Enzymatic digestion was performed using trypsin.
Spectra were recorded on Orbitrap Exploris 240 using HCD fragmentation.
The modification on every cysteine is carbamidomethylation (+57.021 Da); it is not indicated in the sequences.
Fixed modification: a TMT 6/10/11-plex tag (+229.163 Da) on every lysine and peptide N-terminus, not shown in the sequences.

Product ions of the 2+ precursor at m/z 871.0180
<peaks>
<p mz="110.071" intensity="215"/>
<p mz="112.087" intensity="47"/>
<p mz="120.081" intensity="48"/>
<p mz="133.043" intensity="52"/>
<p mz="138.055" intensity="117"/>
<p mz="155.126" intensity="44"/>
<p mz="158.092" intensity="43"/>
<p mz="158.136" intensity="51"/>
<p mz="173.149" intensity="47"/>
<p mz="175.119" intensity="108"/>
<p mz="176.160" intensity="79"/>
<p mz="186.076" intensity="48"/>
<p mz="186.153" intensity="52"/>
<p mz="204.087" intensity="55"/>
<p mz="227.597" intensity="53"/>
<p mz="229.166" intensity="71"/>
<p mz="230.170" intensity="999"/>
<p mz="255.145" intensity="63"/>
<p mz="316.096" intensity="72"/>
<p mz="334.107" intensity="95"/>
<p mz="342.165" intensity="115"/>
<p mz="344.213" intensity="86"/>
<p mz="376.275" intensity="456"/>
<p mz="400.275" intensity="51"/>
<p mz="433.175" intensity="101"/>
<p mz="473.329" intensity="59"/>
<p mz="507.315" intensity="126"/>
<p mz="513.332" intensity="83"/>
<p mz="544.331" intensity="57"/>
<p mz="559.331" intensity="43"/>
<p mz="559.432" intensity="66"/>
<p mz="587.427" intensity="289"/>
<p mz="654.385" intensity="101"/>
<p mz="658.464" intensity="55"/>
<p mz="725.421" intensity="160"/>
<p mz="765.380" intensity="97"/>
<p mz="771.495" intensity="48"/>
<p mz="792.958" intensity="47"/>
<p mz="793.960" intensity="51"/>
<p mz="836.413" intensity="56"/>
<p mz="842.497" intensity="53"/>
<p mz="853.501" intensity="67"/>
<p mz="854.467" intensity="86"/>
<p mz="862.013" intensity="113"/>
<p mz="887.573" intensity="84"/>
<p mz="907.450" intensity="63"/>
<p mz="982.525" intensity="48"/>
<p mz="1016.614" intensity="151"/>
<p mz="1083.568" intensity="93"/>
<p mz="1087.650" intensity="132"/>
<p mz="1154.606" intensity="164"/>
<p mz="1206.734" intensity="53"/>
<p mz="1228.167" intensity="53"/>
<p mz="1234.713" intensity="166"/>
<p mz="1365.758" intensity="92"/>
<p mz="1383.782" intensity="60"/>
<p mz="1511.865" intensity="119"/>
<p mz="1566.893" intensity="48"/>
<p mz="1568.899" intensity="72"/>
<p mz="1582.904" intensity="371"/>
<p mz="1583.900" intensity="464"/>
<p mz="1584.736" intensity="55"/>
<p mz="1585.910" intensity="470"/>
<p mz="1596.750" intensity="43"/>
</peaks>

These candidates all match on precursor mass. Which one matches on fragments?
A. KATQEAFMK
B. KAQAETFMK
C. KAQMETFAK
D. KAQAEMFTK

Answer: A

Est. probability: 99%
Peaks accounted for: intact tag = 230.170, y(1) = 376.275, b(1) = 587.427, b(7) = 1234.713, y(8) = 1154.606, y(4) = 725.421, b(5) = 1016.614, b(6) = 1087.650, y(2) = 507.315, prec-H2O++ = 862.013, y(3) = 654.385, y(7) = 1083.568, b(8) = 1365.758, y(5) = 854.467, b(4) = 887.573, a(1) = 559.432, b(6)++ = 544.331, b(2) = 658.464, y(6) = 982.525, Imm-F = 120.081